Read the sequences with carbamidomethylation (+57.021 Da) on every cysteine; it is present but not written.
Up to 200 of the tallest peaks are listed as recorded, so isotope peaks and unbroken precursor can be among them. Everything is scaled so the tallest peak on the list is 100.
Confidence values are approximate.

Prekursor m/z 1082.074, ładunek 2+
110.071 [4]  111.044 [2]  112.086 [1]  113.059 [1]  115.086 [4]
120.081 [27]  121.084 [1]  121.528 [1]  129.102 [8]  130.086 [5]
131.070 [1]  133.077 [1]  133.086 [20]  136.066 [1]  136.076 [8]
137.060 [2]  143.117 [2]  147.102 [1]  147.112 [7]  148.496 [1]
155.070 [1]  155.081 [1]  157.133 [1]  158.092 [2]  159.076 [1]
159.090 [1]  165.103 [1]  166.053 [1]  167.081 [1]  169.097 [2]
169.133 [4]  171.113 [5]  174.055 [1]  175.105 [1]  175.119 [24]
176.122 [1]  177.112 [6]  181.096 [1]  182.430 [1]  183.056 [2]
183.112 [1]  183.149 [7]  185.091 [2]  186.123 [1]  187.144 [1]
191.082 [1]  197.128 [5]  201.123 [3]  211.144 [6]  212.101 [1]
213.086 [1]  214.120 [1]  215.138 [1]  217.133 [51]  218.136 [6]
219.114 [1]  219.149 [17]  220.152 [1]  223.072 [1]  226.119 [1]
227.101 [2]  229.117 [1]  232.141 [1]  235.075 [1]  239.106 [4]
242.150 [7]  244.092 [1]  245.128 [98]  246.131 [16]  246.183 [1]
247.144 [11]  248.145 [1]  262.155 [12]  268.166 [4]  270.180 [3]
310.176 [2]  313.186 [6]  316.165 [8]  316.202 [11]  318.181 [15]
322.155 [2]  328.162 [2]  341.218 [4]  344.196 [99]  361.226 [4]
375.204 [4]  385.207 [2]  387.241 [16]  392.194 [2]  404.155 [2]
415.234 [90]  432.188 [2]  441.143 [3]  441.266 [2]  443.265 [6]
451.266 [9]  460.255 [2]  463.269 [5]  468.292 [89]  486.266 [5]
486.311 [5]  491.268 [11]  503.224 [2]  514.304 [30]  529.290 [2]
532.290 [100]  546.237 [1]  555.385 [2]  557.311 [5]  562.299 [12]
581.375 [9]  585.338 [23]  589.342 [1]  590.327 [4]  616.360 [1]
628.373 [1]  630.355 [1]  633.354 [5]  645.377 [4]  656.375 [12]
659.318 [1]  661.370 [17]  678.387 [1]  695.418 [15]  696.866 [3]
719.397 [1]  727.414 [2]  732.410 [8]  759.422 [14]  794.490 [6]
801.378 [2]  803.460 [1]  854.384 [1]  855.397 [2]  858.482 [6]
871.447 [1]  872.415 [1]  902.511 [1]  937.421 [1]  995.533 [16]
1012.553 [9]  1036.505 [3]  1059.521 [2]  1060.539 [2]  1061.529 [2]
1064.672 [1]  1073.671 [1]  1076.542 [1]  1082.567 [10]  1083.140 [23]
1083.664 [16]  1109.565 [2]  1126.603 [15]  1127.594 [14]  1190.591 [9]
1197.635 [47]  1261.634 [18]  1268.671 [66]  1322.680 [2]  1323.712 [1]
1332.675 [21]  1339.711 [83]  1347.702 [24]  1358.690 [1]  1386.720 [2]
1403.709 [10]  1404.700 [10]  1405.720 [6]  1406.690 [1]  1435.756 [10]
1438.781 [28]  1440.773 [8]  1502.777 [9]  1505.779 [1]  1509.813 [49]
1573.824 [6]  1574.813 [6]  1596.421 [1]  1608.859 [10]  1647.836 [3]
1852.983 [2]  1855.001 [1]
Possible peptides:
- FVPFVAVAAANW[Dioxidation]VNIPLM[Oxidation]R (0.90)
Explained intensity: 62% | Bond coverage: 16 of 18 | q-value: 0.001 | Precursor neutral mass: 2162.133 Da
Assigned peaks: 112.086 imm. R-NH3; 120.081 imm. F; 121.084 imm. F isotope; 158.092 y1-NH3; 159.090 imm. W; 175.119 y1; 176.122 y1 isotope; 214.120 int AAA; 219.149 a2; 220.152 a2 isotope; 242.150 int AVA; 247.144 b2; 248.145 b2 isotope; 270.180 int VAV; 313.186 int AVAA; 316.202 a3; 318.181 int FVA; 322.155 y2; 328.162 int AAAN; 341.218 int VAVA; 344.196 b3; 404.155 int ANW[Dioxidation]; 415.234 int PFVA; 432.188 int NW[Dioxidation]V; 443.265 int VPFV; 463.269 a4; 468.292 y4-CH4SO; 491.268 b4; 503.224 int ANW[Dioxidation]V; 514.304 int PFVAV; 532.290 y4; 581.375 y5-CH4SO; 585.338 int PFVAVA; 590.327 b5; 645.377 y5; 661.370 b6; 695.418 y6-CH4SO; 759.422 y6; 794.490 y7-CH4SO; 858.482 y7; 902.511 b9; 1012.553 y8-CH4SO; 1059.521 y8-NH3; 1076.542 y8; 1126.603 y9-CH4SO; 1190.591 y9; 1197.635 y10-CH4SO; 1261.634 y10; 1268.671 y11-CH4SO; 1332.675 y11; 1339.711 y12-CH4SO; 1386.720 b13-H2O; 1403.709 y12; 1438.781 y13-CH4SO; 1502.777 y13; 1509.813 y14-CH4SO; 1573.824 y14

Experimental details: Organisms in this study: Spodoptera frugiperda and Trichoplusia ni. Conditions of this sample: strain: Sf21; material: cells; extract: tryptic peptides, high pH reversed-phase prefractionated; method: MaxQuant Andromeda peak list, HCD FTMS. The digesting enzyme was trypsin. These are deconvoluted peaks, so an ion of higher charge, the precursor included, can appear at its 1+ m/z.